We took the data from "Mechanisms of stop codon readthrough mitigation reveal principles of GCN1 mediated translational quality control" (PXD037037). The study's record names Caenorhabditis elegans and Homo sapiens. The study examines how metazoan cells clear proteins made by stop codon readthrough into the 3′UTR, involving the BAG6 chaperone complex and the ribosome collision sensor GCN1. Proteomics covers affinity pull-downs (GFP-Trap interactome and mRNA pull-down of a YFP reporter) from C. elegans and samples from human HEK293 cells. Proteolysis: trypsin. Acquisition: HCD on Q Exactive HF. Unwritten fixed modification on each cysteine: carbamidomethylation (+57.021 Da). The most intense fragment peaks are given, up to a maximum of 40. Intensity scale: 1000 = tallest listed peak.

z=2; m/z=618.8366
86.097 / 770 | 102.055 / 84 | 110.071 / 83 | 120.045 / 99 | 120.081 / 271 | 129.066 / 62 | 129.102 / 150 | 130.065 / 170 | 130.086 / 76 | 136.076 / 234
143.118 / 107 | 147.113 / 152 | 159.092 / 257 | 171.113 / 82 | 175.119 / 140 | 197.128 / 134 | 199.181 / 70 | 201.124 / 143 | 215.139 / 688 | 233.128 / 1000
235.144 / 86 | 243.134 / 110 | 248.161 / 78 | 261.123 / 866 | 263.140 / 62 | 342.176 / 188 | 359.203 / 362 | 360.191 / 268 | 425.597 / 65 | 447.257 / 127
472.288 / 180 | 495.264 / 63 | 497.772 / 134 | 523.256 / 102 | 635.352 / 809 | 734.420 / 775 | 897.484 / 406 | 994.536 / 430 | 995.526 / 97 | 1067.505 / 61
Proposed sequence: EIPYVYIPSR [99%]
Modifications: none; Theoretical neutral mass: 1235.6550 Da; Error: +2.9 ppm; Share of listed intensity explained: 77%; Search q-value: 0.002; Taxon: Caenorhabditis elegans; Residues the ladder does not order: E1-I2, P8-S9
Ions assigned: 86.097 = L/I immonium | 102.055 = a1 | 136.076 = Y immonium | 175.119 = y1 | 215.139 = a2 | 233.128 = internal PY-28 | 235.144 = internal YV-28 | 243.134 = b2 | 261.123 = internal PY | 263.140 = internal YV | 342.176 = y3-17 | 359.203 = y3 | 360.191 = internal PYV | 472.288 = y4 | 497.772 = y8(2+) | 523.256 = internal PYVY | 635.352 = y5 | 734.420 = y6 | 897.484 = y7 | 994.536 = y8